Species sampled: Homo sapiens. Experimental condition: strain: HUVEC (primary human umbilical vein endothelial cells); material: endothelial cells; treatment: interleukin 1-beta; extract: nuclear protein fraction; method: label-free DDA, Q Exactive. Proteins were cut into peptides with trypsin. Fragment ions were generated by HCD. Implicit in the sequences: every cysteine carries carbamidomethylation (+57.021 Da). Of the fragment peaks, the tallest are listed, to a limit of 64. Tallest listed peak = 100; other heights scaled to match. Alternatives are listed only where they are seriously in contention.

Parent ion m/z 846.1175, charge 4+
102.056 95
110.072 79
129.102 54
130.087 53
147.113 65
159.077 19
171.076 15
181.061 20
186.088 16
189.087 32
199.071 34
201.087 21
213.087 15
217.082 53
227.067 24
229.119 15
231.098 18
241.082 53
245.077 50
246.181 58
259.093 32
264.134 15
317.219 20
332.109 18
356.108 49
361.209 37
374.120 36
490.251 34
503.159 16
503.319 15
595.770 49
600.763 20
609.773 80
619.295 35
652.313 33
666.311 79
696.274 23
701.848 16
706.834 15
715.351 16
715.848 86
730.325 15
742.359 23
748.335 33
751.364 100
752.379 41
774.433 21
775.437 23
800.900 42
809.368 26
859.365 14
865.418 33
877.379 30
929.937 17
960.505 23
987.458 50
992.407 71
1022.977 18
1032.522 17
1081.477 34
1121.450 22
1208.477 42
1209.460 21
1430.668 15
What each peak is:
ion	m/z
y1+	147.11
y2+	246.18
y3+	361.21
y4+	490.25
y5+	619.30
y6+	748.34
y7+	877.38
y8+	992.41
y9+	1121.45
y10+	1208.48
b11+	1081.48
b12++	609.77
b13++	666.31
b14++	715.85
b15++	751.36
b16++	800.90
b17++	865.42
b18++	929.94
b19++	987.46
b20++	1022.98
y1-H2O+	129.10
y1-NH3+	130.09
y6-H2O+	730.33
y7-H2O+	859.37
y12-NH3++	696.27
b12-H2O++	600.76
b14-H2O++	706.83
b15-H2O++	742.36
int. ES-CO	189.09
int. ES-H2O	199.07
int. AE	201.09
int. ES	217.08
int. ED-H2O	227.07
int. VE	229.12
int. EE-CO	231.10
int. EE-H2O	241.08
int. ED	245.08
int. EE	259.09
int. SED	332.11
int. EED-H2O	356.11
int. EED	374.12
int. EDEE	503.16
imm. E	102.06
imm. H	110.07
Interpretation: CGSGPVHISGQ[+0.9840]HLVAVEEDAESEDEEEEDVK [0.99]
Chemical formula: C138H213N37O60S; Intensity explained: 81%; Source protein: Nucleophosmin (NPM1, P06748); Residues: 104-134